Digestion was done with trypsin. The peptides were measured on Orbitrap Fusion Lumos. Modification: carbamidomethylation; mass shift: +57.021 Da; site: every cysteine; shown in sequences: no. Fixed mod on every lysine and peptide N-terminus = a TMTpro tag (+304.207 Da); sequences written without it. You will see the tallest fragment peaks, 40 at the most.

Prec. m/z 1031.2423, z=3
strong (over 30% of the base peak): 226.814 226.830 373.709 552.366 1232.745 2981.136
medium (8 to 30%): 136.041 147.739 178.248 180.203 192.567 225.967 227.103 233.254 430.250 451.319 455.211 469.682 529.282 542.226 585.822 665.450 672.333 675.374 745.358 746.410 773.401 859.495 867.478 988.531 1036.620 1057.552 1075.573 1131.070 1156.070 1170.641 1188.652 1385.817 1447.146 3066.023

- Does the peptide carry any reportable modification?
  No, none to report.

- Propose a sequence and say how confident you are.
  NANAALESLPEFANLPVEELITK 0.99

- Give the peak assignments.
  451.32 -> y1, 455.21 -> int PVEE, 552.37 -> y2, 665.45 -> y3, 672.33 -> int PEFANL, 675.37 -> b4, 746.41 -> b5, 859.50 -> b6, 988.53 -> b7, 1036.62 -> y6, 1057.55 -> b8-H2O, 1075.57 -> b8, 1170.64 -> b9-H2O, 1188.65 -> b9, 1232.75 -> y8

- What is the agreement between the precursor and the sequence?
  The computed m/z is 1031.2439; the error is therefore -1.5 ppm.

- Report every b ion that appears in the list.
  b4, b5, b6, b7, b8 and b9.

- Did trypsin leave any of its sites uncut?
  No.

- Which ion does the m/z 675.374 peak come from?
  mz=675.374; ion=b4; description=the first 4 residues (NANA), charge 1+